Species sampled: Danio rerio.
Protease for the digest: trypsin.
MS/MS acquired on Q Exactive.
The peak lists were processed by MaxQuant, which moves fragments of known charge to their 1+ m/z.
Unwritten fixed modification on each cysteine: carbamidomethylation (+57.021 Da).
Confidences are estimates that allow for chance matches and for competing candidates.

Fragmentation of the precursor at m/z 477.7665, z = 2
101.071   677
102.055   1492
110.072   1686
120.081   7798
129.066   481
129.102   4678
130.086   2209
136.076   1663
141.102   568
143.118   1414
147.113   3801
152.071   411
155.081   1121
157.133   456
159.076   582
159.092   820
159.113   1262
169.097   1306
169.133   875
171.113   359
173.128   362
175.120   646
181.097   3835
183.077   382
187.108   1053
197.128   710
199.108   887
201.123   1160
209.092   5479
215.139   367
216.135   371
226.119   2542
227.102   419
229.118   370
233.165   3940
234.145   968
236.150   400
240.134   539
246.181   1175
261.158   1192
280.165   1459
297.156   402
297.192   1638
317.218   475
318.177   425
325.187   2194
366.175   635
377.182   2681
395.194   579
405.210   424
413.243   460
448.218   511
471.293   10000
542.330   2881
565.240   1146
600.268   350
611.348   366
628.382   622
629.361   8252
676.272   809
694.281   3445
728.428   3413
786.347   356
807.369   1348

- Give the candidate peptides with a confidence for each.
  EPVSAPGAVK
Confidence: 0.99

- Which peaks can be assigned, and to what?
  147.11 [y(1)], 246.18 [y(2)], 317.22 [y(3)], 471.29 [y(5)], 236.15 [y(5)^2], 542.33 [y(6)], 629.36 [y(7)], 728.43 [y(8)], 413.24 [y(9)^2], 227.10 [b(2)], 129.10 [y(1)-H2O], 130.09 [y(1)-NH3], 611.35 [y(7)-H2O], 209.09 [b(2)-H2O], 395.19 [b(4)-H2O], 102.06 [a(1)], 199.11 [a(2)], 101.07 [int. GA-CO], 129.07 [int. GA], 141.10 [int. AP-CO], 143.12 [int. AV-CO], 155.08 [int. PG], 159.08 [int. SA], 159.11 [int. VS-CO], 169.10 [int. AP], 169.13 [int. PV-CO], 171.11 [int. AV], 187.11 [int. VS], 197.13 [int. PV], 226.12 [int. APG], 297.16 [int. APGA], 325.19 [int. PGAV]

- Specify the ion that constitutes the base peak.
  The identity of the m/z 471.293 peak is y(5): the last 5 residues (PGAVK), charge 1+.

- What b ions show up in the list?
  b2.

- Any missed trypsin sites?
  The peptide contains none.